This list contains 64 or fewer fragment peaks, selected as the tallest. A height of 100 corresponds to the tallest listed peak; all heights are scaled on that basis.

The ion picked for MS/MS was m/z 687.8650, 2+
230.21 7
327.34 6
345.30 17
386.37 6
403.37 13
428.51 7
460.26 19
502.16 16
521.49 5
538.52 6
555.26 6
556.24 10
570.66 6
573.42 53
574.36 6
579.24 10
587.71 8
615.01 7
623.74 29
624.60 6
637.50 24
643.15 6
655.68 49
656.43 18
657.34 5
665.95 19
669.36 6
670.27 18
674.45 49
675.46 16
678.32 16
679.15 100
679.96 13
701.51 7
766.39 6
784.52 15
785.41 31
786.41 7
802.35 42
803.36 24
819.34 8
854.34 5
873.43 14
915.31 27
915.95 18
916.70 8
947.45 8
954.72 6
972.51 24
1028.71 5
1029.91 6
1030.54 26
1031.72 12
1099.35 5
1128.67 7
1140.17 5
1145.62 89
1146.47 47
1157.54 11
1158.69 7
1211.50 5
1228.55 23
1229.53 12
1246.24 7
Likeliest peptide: TKDDLQTAVNAAK
Posterior probability: 99%
Alternative assignments: none found
Monoisotopic mass: 1373.7151 Da; Cleavages seen: 9 of 12; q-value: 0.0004; From protein: Ig domain-containing protein (FXB42_07885, A0A5D0WN88); Residues: 946-958; Species: Acetobacterium wieringae; Precursor neutral mass: 1373.715 Da; Residues whose order the peaks leave open: L5-Q6, T7-A8, N10-A11
Peak annotations:
ion	m/z
b2	230.21
b3-H2O	327.34
b3	345.30
y4-NH3	386.37
y4	403.37
b4	460.26
y5	502.16
b5-H2O	555.26
b5-NH3	556.24
y12++	637.50
y7-H2O	656.43
y7	674.45
y7 M+1	675.46
precursor-H2O++	679.15
b6	701.51
b7-H2O or y8-H2O	784.52
b7-NH3 or y8-NH3	785.41
y8 or b7	802.35
b8	873.43
y9	915.31
b9	972.51
y10	1030.54
y10 M+1	1031.72
y11-NH3	1128.67
y11	1145.62
y11 M+1	1146.47
b11	1157.54
b11 M+1	1158.69
b12-NH3	1211.50
b12	1228.55
b12 M+1	1229.53

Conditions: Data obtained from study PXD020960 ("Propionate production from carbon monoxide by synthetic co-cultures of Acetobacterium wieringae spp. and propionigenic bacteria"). Species in the dataset: Acetobacterium wieringae and Anaerotignum neopropionicum DSM 3847. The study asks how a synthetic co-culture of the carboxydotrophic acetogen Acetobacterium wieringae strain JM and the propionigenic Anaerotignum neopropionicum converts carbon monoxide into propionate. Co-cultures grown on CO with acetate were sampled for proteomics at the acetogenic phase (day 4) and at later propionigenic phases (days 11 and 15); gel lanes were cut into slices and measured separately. Recorded for this sample: strain: Acetobacterium wieringae strain JM + Anaerotignum neopropionicum DSM 3847; material: cell pellet; treatment: carbon monoxide with 20 mM acetate; medium: basal medium with 1 mM formate, 0.1 g/L yeast extract, 20 mM acetate, CO/N2/CO2 (50:30:20) headspace; time: day 15; extract: SDS lysate, in-gel trypsin digest; fraction: gel slice 1. Proteolytic enzyme: trypsin. Mass spectrometer: LTQ Orbitrap. Fragmentation method: CID. Fragment tolerance: 0.5 m/z.